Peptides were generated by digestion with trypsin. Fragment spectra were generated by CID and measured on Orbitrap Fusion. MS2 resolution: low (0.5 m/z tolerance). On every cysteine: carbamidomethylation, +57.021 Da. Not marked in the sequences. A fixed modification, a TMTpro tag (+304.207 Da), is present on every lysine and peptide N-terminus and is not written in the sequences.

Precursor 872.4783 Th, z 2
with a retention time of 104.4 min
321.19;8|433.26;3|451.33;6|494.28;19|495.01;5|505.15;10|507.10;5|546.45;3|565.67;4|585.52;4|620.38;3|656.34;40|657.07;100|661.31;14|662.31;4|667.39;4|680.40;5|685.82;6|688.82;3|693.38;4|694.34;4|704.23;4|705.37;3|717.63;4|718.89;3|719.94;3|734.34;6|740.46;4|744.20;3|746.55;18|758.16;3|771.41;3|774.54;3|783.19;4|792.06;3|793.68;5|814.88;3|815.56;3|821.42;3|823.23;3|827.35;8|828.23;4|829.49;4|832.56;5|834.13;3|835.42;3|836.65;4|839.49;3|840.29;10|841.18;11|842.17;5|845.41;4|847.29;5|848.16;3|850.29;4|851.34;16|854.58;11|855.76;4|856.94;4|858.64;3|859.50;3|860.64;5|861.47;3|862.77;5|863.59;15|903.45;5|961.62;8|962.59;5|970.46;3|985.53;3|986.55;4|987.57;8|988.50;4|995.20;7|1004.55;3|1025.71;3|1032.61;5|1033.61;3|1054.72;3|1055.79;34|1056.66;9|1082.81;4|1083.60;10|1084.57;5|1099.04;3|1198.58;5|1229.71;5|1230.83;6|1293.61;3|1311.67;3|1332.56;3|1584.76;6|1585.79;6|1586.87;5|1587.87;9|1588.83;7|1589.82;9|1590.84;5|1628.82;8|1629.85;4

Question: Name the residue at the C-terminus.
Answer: Lysine [K].

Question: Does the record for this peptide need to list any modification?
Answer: None to report.

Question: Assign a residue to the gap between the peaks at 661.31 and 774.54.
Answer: For a gap of 113.23, the match is leucine or isoleucine (L/I), with residue mass 113.08.

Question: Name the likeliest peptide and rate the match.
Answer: {"GALDLETCEK": 0.99}

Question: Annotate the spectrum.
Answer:
| m/z | ion |
|---|---|
| 451.33 | y1 |
| 546.45 | b3 |
| 656.34 | y8^2+ |
| 661.31 | b4 |
| 662.31 | b4 isotope |
| 740.46 | y3 |
| 746.55 | a5 |
| 774.54 | b5 |
| 841.18 | y4 |
| 842.17 | y4 isotope |
| 863.59 | prec-H2O^2+ |
| 903.45 | b6 |
| 970.46 | y5 |
| 986.55 | b7-H2O |
| 1004.55 | b7 |
| 1083.60 | y6 |
| 1084.57 | y6 isotope |
| 1198.58 | y7 |
| 1311.67 | y8 |

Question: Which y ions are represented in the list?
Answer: y1, y3, y4, y5, y6, y7 and y8.

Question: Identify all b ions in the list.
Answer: b3, b4, b5, b6 and b7.